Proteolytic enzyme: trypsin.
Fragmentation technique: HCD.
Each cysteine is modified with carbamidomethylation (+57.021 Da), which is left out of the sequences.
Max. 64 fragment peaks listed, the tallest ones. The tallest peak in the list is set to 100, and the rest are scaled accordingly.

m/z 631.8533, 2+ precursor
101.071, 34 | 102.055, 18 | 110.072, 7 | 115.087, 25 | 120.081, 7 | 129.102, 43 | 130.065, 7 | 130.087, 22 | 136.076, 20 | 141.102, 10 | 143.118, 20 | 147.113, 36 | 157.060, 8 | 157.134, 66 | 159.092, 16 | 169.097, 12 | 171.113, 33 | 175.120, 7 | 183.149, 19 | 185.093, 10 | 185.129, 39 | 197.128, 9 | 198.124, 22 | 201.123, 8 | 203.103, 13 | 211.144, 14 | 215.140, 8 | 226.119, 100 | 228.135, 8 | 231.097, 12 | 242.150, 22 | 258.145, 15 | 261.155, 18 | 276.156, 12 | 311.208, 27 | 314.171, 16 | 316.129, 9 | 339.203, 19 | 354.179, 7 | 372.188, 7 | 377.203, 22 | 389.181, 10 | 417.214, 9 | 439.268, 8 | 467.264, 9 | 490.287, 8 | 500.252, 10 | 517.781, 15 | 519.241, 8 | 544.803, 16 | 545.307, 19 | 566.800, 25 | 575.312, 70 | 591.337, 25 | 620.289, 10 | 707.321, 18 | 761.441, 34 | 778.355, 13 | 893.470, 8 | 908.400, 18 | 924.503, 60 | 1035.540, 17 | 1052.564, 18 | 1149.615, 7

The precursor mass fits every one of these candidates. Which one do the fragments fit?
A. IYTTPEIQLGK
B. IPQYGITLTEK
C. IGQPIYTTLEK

B, that is, IPQYGITLTEK.

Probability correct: 99%
Annotated peaks: 101.071 imm. Q, 102.055 imm. E, 129.102 y1-H2O, 130.087 y1-NH3, 136.076 imm. Y, 147.113 y1, 183.149 a2, 211.144 b2, 258.145 y2-H2O, 276.156 y2, 311.208 a3, 339.203 b3, 377.203 y3, 389.181 int(PQY), 490.287 y4, 517.781 y9-H2O++, 566.800 y10-NH3++, 575.312 y10++, 591.337 y5, 761.441 y7, 924.503 y8, 1035.540 y9-NH3, 1052.564 y9, 1149.615 y10